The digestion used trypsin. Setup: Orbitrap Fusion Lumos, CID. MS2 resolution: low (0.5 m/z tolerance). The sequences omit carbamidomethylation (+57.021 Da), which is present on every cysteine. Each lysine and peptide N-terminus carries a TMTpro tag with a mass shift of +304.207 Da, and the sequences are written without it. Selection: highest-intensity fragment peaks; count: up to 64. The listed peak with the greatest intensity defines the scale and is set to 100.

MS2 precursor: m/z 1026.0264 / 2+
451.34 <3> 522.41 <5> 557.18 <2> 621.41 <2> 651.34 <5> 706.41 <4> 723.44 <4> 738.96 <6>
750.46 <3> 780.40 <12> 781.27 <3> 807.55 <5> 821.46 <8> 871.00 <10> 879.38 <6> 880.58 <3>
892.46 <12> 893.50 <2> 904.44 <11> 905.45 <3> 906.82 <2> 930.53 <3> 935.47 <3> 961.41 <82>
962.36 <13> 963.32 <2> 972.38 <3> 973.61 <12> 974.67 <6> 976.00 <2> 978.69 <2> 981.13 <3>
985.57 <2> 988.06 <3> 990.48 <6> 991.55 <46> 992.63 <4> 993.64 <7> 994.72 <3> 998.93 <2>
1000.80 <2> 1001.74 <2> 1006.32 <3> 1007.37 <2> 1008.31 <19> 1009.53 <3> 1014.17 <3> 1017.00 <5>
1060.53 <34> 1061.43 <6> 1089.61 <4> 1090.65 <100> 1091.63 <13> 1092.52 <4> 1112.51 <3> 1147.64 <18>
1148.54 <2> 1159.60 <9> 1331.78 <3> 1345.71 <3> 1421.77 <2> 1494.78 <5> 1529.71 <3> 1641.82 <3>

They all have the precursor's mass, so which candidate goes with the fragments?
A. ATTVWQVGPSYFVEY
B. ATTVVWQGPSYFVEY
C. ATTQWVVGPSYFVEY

C fits best.

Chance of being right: 99%
Peaks accounted for: y(4) = 557.18, y(7) = 904.44, y(8) = 961.41, y(9) = 1060.53, y(10) = 1159.60, y(11) = 1345.71, b(4) = 706.41, b(5) = 892.46, b(6) = 991.55, b(7) = 1090.65, b(8) = 1147.64, b(10) = 1331.78, b(11) = 1494.78, b(12) = 1641.82, b(6)-H2O = 973.61, prec-H2O 2+ = 1017.00, b(5) 13C = 893.50, y(7) 13C = 905.45, y(8) 13C = 962.36, b(6) 13C = 992.63, y(9) 13C = 1061.43, b(7) 13C = 1091.63, b(8) 13C = 1148.54